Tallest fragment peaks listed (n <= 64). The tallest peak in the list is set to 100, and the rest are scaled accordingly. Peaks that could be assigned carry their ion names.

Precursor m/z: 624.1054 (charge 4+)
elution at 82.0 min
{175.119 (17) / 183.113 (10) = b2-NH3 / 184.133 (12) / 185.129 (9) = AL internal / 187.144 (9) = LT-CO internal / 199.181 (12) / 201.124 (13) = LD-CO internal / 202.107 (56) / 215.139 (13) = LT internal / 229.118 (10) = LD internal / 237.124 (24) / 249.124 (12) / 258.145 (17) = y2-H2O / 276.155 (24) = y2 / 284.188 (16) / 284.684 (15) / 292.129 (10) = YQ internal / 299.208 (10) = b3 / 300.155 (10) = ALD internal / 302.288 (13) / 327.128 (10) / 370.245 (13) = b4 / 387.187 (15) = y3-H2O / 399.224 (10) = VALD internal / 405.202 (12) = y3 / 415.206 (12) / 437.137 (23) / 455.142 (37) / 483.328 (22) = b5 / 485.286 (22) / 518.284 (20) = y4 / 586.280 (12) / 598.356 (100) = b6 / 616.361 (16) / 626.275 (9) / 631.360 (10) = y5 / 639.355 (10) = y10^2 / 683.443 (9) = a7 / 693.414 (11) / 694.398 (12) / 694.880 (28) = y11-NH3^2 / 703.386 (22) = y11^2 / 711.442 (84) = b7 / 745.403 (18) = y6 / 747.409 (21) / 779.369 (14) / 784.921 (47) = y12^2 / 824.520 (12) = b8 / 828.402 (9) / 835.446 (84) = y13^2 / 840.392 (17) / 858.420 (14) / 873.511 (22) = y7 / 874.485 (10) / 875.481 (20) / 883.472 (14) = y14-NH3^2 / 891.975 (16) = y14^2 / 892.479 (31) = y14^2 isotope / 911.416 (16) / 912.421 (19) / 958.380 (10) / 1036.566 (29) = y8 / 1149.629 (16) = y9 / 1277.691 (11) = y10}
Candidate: KAVALDLLTYQQLYKNILEEK (high)
Modifications: none
Molecular formula: C115H189N27O34
Mass error: +1.4 ppm
Matched intensity: 62%
Cleavages seen: 17 of 20
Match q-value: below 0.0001
From protein: ATP synthase subunit b, chloroplastic (atpG, D1J794)
Position in protein: 89-109
Species: Ectocarpus siliculosus

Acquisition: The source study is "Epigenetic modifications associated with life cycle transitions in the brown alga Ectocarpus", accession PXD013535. The sample is from Ectocarpus siliculosus. The digestion used trypsin. Peptides were fragmented with HCD and the spectra were recorded on Q Exactive HF-X.